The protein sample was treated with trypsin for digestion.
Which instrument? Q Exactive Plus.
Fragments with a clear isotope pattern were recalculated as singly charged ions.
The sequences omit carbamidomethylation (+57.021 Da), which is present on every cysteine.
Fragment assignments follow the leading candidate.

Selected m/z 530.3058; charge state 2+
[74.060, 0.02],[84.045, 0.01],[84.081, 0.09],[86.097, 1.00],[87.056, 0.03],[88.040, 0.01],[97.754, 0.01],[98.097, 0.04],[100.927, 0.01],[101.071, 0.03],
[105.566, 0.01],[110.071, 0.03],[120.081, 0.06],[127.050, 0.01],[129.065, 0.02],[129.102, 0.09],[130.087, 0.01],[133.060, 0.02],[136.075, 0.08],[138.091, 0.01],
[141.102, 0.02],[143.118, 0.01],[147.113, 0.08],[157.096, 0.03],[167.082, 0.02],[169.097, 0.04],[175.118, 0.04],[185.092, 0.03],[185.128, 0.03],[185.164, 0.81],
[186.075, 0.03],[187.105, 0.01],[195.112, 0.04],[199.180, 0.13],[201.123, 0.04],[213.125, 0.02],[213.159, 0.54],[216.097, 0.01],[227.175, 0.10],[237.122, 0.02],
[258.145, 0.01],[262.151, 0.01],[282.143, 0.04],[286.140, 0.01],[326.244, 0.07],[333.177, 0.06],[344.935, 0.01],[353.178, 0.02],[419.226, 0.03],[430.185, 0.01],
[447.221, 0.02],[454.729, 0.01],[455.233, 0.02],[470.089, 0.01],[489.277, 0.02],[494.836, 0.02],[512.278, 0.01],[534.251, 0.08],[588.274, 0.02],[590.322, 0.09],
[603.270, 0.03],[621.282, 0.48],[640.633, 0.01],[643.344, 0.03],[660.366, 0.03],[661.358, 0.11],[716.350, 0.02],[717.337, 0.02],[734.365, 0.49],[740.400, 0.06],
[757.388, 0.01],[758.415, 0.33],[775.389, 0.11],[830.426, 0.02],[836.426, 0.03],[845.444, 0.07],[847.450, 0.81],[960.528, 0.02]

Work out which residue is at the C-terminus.
The residue is lysine (K).

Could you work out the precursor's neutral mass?
(m/z − 1.00728) × 2 = 1058.597 Da.

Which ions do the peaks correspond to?
y1: 147.113
y3: 333.177
y4: 447.221
y5: 534.251
y6: 621.282
y7: 734.365
y8: 847.450
y9: 960.528
b2: 213.159
b3: 326.244
y1-H2O: 129.102
y1-NH3: 130.087
y2-H2O: 258.145
y6-H2O: 603.270
y7-H2O: 716.350
y7-NH3: 717.337
y8-NH3: 830.426
a2: 185.164
internal II-CO: 199.180
internal LS: 201.123
internal II: 227.175
Imm-E-H2O: 84.045
Imm-K-NH3: 84.081
Imm-L/I: 86.097
Imm-N: 87.056

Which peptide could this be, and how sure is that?
* VIILSSNGEK (firm)

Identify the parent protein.
Protein involved in gliding motility SprC (SAMN05444388_108160, A0A1M5RIS8), residues 430 to 439; number of other genes with the same peptide: 1.

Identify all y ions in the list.
y1, y3, y4, y5, y6, y7, y8 and y9.

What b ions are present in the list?
b2 and b3.